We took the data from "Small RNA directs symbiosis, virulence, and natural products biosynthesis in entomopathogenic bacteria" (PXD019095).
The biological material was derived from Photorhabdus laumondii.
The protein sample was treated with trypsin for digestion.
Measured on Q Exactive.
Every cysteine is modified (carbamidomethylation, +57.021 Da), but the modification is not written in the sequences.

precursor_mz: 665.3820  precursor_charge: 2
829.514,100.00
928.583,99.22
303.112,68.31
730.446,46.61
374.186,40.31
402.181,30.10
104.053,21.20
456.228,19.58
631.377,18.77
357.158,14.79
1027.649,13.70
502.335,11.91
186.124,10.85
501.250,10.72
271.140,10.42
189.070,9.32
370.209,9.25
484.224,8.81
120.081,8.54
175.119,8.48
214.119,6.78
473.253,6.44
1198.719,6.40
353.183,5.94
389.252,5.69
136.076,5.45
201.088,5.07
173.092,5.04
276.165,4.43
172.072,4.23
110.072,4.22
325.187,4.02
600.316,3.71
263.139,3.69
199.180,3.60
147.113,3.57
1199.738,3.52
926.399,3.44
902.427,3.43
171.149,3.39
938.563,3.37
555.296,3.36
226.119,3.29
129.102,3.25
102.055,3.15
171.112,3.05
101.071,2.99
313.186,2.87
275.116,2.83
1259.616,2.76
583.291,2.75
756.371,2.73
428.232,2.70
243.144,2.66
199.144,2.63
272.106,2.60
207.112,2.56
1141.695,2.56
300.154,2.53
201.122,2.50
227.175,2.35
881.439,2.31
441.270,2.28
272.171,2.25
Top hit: MGNVVVVELITR
Reliability: 99%
Alternative assignments: n/a
Molecular formula: C58H104N16O17S; Monoisotopic mass: 1328.7486 Da; Matched intensity: 82%; Bond coverage: 11 of 11; From protein: Ribonuclease R (rnr, A0A6L9JSF0); Location: 188-199; Organism: Photorhabdus laumondii
Ion assignments: y7 829.514; y8 928.583; b3 303.112; y6 730.446; a4 374.186; b4 402.181; M immonium 104.053; y5 631.377; y9 1027.649; y4 502.335; internal NV-CO 186.124; b5 501.250; internal GNV 271.140; b2 189.070; internal GNVV 370.209; b5-NH3 484.224; y1 175.119; internal NV 214.119; a5 473.253; y11 1198.719; y3 389.252; y2 276.165; internal GN 172.072; b6 600.316; internal LI-CO 199.180; y11 13C 1199.738; internal VV-CO 171.149; E immonium 102.055; internal NVV 313.186; a3 275.116; b6-NH3 583.291; internal VV 199.144; y10 1141.695; internal LI 227.175; internal VVEL 441.270